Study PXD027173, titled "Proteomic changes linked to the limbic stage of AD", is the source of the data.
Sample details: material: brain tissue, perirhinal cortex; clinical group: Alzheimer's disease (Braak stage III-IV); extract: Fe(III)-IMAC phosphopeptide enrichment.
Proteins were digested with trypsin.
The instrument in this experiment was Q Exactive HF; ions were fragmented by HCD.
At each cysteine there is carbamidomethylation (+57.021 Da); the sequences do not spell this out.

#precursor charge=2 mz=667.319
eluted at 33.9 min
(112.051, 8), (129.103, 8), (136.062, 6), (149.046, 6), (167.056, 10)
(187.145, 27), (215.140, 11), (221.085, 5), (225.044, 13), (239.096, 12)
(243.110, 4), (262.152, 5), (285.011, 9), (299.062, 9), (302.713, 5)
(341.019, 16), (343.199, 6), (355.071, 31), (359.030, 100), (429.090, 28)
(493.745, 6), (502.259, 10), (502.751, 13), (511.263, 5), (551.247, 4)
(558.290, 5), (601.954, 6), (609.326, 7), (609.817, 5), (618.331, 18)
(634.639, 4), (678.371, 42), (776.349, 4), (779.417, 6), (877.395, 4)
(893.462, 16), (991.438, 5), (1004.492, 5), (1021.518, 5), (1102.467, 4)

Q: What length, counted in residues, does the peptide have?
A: It has 11 residues.

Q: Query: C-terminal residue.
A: Arginine (R).

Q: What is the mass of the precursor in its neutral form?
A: With 1.00728 as the proton mass, (m/z − 1.00728) × 2 = 1332.623 Da.

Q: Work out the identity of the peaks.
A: y6-H3PO4 = 678.371, a2 = 187.145, precursor-H3PO4++ = 618.331, y8-H3PO4 = 893.462, b2 = 215.140, y7-H3PO4 = 779.417, b3 = 343.199, y9-H3PO4++ = 511.263, b5 = 558.290, y8 = 991.438, y2 = 262.152, y9-H3PO4 = 1021.518, y9-H2O++ = 551.247, y9-NH3 = 1102.467, y7 = 877.395, y6 = 776.349

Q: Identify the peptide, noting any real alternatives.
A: TLQNTPS[+79.9663]LHSR
Confidence in the match: 0.95

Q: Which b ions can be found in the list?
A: b2, b3 and b5.

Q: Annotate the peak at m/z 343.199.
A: The ion b3 gives the peak at m/z 343.199; it corresponds to the first 3 residues (TLQ), charge 1+.